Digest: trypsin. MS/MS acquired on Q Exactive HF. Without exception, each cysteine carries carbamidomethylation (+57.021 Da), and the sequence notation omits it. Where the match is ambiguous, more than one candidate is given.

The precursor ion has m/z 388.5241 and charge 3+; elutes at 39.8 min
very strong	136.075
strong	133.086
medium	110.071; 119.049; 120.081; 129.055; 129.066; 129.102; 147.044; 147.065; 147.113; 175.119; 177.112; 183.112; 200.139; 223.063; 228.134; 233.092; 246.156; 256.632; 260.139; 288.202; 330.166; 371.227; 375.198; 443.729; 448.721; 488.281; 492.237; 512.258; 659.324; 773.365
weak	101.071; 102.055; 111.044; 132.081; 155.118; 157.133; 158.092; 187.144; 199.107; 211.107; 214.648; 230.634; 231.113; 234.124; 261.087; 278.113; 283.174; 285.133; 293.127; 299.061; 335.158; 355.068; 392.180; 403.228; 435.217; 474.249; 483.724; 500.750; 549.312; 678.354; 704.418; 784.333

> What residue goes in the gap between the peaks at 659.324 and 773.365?
The distance between the peaks is 114.041, which fits the residue mass of asparagine (N), 114.043.

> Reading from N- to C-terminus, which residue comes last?
Arginine, written R.

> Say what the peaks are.
102.055 is Imm-E; 110.071 is Imm-H; 120.081 is Imm-F; 136.075 is Imm-Y; 158.092 is y1-NH3; 175.119 is y1; 200.139 is internal NL-CO; 228.134 is internal NL; 246.156 is y2; 256.632 is y4++; 261.087 is b2-NH3; 278.113 is b2; 285.133 is internal FH; 330.166 is y5++; 375.198 is y3; 435.217 is y7-NH3++; 443.729 is y7++; 492.237 is y8-NH3++; 500.750 is y8++; 512.258 is y4; 659.324 is y5; 773.365 is y6

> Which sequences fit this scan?
YNLNFHEAR
Confidence: 0.99

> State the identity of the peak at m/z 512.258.
Ion y4 is the peak at m/z 512.258: the last 4 residues (HEAR), charge 1+.